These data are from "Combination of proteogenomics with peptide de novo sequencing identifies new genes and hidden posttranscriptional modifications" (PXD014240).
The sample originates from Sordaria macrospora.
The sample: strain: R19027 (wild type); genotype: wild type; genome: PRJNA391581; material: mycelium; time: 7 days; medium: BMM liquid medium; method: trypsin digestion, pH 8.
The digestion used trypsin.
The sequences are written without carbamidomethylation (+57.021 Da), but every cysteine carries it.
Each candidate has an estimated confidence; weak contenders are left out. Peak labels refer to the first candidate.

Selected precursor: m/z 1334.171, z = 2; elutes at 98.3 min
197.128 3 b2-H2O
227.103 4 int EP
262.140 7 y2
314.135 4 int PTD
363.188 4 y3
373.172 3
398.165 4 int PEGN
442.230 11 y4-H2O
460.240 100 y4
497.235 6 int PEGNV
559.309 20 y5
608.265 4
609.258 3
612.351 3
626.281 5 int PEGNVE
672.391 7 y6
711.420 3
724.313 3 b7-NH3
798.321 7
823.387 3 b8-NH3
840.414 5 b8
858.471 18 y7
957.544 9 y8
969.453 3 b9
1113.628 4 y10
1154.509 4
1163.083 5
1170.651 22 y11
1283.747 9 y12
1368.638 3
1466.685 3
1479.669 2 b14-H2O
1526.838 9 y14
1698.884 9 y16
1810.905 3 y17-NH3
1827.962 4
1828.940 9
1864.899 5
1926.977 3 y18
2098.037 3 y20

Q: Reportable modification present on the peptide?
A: No, none to report.

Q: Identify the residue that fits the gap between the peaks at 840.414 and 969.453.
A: Observed 129.039, residue mass 129.043, matched to glutamate (E).

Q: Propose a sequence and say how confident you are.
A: LTEPEGNVEGDGWIGGVVWLVPTDK 99%

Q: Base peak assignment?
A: Peak m/z 460.240 -> y4: the last 4 residues (PTDK), charge 1+.

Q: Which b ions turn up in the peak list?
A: b8 and b9.

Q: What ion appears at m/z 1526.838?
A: Ion: y14. m/z: 1526.838. Corresponds to the last 14 residues (GWIGGVVWLVPTDK), charge 1+.